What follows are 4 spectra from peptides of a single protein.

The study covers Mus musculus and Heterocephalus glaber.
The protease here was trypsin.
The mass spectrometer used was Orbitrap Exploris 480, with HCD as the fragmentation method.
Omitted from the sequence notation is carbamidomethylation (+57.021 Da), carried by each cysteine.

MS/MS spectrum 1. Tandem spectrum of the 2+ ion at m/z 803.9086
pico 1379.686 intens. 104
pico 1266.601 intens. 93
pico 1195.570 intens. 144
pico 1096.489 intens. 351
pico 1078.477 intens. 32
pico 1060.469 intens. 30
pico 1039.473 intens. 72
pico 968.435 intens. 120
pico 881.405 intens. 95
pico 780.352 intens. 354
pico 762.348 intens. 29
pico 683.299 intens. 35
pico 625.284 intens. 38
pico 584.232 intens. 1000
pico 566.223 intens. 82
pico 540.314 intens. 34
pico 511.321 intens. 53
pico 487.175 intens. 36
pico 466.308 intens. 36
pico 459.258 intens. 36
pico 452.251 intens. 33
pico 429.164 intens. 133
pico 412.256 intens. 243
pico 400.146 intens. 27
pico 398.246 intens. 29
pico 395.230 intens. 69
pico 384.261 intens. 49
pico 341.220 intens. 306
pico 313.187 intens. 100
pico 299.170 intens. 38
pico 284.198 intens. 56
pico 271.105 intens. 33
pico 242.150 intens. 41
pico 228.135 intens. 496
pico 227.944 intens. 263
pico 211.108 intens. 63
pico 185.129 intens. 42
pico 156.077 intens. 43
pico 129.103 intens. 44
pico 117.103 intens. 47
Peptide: VQLAVGASTPVPSEDH
P(correct): 99%
Fragment matches: y1 at 156.077, internal LA at 185.129, b2-NH3 at 211.108, b2 at 228.135, internal QL at 242.150, y2 at 271.105, internal LAV at 284.198, internal AVGA at 299.170, internal QLA at 313.187, b3 at 341.220, a4 at 384.261, b4-NH3 at 395.230, y3 at 400.146, b4 at 412.256, internal PSED at 429.164, y4 at 487.175, b5 at 511.321, y5-H2O at 566.223, y5 at 584.232, internal PVPSED at 625.284, y6 at 683.299, y7-H2O at 762.348, y7 at 780.352, y8 at 881.405, y9 at 968.435, y10 at 1039.473, y11-H2O at 1078.477, y11 at 1096.489, y12 at 1195.570, y13 at 1266.601, y14 at 1379.686

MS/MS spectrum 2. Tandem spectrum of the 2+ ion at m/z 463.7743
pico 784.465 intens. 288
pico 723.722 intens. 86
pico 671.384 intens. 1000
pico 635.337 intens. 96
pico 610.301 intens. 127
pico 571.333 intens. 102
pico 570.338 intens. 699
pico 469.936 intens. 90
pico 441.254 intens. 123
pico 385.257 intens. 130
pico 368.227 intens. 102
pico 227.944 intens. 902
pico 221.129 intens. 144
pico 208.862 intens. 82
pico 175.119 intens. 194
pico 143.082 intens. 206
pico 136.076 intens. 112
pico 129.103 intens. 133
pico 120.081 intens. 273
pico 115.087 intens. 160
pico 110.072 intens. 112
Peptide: AALTGQPLR
P(correct): 99%
Fragment matches: a2 at 115.087, b2 at 143.082, y1 at 175.119, y3-NH3 at 368.227, y3 at 385.257, y5 at 570.338, y6 at 671.384, y7 at 784.465

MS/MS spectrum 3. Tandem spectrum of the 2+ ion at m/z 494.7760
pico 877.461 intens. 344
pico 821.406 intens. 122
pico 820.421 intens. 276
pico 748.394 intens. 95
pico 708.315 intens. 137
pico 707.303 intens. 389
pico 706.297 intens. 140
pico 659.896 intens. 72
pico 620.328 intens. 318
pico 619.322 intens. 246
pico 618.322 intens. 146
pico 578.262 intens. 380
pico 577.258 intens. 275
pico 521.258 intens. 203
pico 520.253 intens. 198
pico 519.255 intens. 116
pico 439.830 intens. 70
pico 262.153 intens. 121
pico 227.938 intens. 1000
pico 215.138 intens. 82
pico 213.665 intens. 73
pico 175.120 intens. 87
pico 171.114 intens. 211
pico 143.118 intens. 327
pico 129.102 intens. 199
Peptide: LGSLVEQSR
P(correct): 99%
Fragment matches: a2 at 143.118, b2 at 171.114, y1 at 175.120, y2 at 262.153, y4 at 519.255, y5 at 618.322

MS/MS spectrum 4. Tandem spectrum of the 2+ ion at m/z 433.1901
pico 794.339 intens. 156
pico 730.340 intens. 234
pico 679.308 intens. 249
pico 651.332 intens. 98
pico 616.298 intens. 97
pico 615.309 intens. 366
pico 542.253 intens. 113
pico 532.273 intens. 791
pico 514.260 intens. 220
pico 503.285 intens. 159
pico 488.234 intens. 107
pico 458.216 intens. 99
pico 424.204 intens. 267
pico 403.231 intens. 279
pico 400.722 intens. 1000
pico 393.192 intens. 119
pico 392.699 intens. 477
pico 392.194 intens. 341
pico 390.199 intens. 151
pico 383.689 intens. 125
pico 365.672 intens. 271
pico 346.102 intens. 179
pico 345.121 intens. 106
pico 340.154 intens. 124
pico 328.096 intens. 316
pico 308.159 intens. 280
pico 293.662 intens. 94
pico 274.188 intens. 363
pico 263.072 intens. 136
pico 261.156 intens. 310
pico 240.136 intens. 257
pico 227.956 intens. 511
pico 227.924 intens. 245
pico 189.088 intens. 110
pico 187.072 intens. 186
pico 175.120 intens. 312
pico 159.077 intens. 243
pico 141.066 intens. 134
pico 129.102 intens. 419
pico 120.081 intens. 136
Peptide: ADM[Oxidation]EEVR
P(correct): 99%
Fragment matches: a2 at 159.077, y1 at 175.120, b2 at 187.072, y2 at 274.188, y5-CH4SO++ at 308.159, y5++ at 340.154, y3 at 403.231, y4-H2O at 514.260, y4 at 532.273, y5-CH4SO at 615.309, y5 at 679.308, y6-CH4SO at 730.340, y6 at 794.339

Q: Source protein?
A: Apolipoprotein E (APOE, G5CBM7, Heterocephalus glaber).

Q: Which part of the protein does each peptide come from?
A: ADMEEVR (118-124), LGSLVEQSR (193-201), AALTGQPLR (204-212), VQLAVGASTPVPSEDH (284-299).

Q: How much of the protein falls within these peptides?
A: 41 of 299 residues, which is 14%.